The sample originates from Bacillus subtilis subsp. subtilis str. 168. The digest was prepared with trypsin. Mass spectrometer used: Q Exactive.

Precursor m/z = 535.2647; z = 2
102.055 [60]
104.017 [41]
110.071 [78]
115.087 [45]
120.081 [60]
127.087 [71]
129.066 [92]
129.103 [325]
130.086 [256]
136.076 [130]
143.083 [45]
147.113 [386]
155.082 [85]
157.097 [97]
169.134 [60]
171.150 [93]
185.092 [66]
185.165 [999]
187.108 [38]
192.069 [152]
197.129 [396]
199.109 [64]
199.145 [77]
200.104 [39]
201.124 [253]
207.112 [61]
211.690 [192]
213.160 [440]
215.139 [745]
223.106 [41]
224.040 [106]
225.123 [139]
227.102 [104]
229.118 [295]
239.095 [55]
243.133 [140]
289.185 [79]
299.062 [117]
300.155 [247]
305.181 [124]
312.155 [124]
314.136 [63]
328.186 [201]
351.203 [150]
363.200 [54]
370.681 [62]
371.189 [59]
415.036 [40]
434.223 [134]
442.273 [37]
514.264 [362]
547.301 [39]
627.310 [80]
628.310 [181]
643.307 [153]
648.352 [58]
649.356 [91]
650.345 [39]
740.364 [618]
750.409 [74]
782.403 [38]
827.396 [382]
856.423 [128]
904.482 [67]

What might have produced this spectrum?
- ELSPEYGFK 99%

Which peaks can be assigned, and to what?
147.113 y1 | 351.203 y3 | 514.264 y4 | 643.307 y5 | 740.364 y6 | 370.681 y6++ | 827.396 y7 | 243.133 b2 | 129.103 y1-H2O | 130.086 y1-NH3 | 225.123 b2-H2O | 312.155 b3-H2O | 102.055 a1 | 215.139 a2 | 314.136 int. SPE | 120.081 imm. F | 136.076 imm. Y

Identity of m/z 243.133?
m/z: 243.133 | Ion: b2 | Description: the first 2 residues (EL), charge 1+

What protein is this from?
Arginine-binding extracellular protein ArtP (artP, P54535), residues 154 to 162.

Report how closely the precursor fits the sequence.
The deviation from the calculated m/z of 535.2637 is +1.9 ppm.

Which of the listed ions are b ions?
b2.